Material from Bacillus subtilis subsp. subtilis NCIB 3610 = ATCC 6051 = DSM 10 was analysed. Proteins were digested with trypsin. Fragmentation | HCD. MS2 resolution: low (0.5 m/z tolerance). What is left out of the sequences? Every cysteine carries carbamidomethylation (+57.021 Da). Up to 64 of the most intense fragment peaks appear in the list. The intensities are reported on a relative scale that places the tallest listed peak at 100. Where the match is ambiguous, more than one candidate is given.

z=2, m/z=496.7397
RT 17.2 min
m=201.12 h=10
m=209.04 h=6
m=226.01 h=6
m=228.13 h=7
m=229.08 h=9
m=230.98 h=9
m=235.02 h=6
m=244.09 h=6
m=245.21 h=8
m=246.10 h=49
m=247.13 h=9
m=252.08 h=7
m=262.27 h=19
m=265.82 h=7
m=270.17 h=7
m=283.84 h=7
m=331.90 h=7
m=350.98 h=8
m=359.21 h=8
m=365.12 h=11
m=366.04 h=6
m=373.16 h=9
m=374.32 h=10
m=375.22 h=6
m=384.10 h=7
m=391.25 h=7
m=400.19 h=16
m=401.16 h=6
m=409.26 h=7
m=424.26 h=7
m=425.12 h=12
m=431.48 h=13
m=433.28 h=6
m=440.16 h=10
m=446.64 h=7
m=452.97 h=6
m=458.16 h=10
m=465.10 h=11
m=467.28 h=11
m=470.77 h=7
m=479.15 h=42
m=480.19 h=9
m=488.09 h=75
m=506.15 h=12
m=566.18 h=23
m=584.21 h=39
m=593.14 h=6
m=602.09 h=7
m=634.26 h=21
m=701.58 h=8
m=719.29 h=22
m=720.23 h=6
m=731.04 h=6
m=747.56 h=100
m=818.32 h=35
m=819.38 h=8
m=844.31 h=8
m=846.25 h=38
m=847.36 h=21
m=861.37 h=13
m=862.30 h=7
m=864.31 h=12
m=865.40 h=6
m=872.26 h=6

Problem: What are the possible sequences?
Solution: MNIKDEDK (prob. 99%)

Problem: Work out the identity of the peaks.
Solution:
* 747.56 = y6+
* 488.09 = p-H2O++
* 246.10 = b2+
* 584.21 = b5-H2O+
* 846.25 = b7+
* 634.26 = y5+
* 847.36 = b7+ M+1
* 861.37 = y7+
* 431.48 = y7++
* 506.15 = y4+
* 374.32 = y6++
* 229.08 = b2-NH3+
* 373.16 = y3-H2O+
* 359.21 = b3+
* 844.31 = y7-NH3+
* 228.13 = b2-H2O+
* 862.30 = y7+ M+1
* 391.25 = y3+